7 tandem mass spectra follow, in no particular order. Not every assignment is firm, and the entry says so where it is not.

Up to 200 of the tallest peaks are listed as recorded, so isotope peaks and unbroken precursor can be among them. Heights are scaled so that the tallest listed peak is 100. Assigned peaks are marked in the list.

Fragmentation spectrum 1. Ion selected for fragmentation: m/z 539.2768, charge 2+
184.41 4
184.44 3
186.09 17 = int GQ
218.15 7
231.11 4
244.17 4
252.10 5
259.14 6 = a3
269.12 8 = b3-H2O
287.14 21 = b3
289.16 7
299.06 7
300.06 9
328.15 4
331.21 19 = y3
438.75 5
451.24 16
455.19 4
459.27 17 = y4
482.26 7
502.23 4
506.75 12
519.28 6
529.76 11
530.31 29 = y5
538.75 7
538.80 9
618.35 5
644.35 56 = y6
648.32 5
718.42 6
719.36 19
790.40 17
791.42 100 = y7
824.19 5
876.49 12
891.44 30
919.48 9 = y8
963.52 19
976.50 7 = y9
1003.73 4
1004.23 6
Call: TGQFNAQGVR
Reliability: confident, 99%
Formula: C45H72N16O15
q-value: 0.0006

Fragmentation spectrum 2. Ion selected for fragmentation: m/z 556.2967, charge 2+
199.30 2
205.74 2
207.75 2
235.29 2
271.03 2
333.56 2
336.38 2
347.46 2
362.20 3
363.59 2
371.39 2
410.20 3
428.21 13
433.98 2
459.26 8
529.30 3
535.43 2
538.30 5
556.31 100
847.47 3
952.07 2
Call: no confident match

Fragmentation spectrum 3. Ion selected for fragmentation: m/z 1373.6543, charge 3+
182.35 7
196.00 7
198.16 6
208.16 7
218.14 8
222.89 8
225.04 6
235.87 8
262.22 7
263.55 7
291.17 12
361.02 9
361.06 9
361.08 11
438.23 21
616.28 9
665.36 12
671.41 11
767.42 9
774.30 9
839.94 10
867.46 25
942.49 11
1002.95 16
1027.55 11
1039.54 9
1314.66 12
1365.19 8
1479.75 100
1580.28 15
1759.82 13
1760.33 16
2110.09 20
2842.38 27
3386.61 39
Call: unknown

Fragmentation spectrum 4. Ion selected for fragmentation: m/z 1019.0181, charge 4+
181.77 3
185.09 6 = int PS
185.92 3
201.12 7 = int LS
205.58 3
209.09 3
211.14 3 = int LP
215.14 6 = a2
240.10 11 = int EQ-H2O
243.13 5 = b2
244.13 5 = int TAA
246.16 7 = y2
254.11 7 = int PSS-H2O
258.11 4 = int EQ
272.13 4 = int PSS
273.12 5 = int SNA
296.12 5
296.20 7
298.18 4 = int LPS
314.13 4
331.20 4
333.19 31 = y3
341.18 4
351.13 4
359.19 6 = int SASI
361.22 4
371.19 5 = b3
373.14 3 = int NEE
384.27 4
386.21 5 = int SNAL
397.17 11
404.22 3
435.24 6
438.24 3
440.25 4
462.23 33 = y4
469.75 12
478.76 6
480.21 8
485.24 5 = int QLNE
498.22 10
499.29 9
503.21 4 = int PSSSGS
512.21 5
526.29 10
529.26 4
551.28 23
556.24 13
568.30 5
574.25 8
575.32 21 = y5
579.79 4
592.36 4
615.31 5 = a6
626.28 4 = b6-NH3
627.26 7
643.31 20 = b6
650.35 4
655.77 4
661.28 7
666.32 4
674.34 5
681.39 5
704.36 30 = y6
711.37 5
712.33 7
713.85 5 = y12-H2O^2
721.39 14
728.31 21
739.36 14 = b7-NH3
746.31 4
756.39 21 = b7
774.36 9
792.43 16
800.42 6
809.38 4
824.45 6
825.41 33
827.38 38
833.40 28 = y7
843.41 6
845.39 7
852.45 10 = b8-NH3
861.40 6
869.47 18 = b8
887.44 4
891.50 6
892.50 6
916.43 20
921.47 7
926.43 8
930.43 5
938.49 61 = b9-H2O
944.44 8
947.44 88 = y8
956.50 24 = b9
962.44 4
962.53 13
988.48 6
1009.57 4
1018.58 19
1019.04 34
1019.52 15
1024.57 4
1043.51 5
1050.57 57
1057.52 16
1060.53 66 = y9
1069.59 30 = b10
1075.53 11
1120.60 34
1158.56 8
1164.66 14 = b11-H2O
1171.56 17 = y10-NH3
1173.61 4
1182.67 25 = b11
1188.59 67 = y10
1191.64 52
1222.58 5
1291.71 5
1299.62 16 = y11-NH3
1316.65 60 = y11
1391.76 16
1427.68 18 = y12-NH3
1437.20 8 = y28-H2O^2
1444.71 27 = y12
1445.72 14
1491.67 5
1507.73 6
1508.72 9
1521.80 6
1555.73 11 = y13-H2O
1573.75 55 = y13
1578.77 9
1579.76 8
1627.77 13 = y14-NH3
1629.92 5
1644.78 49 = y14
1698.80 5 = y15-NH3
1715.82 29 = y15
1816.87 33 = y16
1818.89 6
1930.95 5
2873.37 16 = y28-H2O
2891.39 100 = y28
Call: LEQSNALLSLLPSSSGSASISTLTAAEQQQLNEEIESAR
Reliability: confident, 99%
Formula: C170H286N48O67
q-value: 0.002

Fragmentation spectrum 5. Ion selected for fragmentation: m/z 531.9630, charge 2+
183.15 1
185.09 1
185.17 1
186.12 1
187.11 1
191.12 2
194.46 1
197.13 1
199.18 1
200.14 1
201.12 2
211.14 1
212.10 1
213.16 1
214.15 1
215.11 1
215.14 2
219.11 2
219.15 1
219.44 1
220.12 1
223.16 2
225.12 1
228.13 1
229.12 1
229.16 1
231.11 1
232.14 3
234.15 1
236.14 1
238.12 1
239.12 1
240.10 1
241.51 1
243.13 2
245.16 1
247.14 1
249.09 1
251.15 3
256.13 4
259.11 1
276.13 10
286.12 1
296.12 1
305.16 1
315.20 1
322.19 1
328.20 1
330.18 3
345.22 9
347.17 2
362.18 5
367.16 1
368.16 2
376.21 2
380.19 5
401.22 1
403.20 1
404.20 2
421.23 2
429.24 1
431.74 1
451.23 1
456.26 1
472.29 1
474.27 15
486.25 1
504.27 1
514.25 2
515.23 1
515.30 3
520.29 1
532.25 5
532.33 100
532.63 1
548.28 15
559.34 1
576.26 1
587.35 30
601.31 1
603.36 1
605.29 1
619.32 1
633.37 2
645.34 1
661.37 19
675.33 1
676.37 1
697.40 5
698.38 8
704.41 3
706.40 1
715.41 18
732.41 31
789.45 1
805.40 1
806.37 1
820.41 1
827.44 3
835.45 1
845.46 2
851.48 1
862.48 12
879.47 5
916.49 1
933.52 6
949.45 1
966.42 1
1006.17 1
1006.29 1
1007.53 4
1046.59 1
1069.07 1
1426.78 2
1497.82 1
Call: unknown

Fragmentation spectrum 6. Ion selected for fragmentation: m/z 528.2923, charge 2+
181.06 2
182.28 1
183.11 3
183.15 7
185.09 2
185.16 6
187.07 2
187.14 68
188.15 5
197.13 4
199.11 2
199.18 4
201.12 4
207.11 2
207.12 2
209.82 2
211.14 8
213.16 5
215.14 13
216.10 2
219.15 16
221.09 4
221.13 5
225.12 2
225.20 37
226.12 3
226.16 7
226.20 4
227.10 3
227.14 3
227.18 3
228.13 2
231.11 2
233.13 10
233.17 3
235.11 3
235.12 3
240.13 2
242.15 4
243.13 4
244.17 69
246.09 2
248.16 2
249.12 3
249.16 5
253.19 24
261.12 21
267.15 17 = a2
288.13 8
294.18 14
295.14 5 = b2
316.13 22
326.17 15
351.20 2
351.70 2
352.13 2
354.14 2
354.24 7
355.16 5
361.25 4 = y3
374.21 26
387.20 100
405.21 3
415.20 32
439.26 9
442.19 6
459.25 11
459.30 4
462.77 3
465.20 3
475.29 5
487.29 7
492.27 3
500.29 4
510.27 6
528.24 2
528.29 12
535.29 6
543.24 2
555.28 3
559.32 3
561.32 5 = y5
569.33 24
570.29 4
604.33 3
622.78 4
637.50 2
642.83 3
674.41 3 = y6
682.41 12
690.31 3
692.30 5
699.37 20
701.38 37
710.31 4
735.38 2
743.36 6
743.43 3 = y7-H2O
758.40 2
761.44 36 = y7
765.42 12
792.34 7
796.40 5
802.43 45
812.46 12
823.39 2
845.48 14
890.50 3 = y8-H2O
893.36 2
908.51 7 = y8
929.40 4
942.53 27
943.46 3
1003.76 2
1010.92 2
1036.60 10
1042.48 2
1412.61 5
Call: FFSLAETIK
Reliability: fairly confident, 85%
Other contenders: something else, doubtful, 15%
Formula: C51H78N10O14
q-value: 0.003

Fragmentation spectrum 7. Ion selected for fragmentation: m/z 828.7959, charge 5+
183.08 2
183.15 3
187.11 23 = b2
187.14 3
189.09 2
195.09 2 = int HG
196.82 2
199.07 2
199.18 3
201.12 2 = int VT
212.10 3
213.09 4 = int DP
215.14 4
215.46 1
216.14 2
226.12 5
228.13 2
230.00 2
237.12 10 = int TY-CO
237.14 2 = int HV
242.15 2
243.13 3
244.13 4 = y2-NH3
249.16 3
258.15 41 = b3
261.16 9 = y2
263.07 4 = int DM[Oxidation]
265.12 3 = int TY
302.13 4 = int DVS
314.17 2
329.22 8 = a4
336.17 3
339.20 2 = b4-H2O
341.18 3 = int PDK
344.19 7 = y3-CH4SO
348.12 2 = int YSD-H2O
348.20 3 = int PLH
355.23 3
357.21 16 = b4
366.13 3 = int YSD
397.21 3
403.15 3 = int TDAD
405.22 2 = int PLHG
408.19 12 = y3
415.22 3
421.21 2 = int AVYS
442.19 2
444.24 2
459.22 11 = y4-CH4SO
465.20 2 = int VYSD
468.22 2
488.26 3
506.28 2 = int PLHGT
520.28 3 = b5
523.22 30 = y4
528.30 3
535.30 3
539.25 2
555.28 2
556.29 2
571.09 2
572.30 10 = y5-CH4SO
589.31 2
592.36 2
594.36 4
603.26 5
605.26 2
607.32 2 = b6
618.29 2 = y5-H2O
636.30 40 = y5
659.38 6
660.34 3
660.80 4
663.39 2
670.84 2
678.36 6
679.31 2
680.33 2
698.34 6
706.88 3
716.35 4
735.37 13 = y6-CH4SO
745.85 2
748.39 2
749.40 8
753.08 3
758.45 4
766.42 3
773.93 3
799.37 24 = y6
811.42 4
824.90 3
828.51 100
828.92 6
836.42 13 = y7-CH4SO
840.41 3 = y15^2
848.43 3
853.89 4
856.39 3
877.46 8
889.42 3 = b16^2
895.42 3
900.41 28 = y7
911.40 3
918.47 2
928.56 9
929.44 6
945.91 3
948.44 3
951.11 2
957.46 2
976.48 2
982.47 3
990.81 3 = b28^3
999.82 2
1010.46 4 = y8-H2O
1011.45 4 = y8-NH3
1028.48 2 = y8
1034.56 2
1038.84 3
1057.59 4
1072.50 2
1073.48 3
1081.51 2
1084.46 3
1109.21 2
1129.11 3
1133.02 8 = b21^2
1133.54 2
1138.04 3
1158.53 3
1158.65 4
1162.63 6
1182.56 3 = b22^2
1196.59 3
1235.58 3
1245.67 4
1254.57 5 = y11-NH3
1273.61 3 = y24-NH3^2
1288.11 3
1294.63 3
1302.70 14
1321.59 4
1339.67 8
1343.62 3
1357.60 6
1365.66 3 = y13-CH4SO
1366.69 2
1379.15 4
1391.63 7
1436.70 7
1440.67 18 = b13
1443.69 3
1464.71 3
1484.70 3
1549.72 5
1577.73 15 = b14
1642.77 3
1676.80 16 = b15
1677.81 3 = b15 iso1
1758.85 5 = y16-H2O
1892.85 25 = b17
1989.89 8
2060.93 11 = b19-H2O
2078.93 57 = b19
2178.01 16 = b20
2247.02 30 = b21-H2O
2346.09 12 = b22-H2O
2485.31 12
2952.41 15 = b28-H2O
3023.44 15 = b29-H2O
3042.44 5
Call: SVAVYSDPDKYSQHVTDADVSVPLHGTTAAQTYLDM[Oxidation]NK
Reliability: confident, 99%
Formula: C179H275N47O64S
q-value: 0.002

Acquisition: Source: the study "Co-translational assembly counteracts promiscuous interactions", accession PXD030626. The origin of the sample is Saccharomyces cerevisiae. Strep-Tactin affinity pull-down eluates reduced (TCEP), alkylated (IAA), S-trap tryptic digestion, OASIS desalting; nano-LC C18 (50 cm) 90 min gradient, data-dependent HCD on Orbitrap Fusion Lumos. The proteins had been digested by trypsin. The mass spectrometer used for acquisition was Orbitrap Fusion Lumos. Note that fragments of known charge are reported as if singly charged.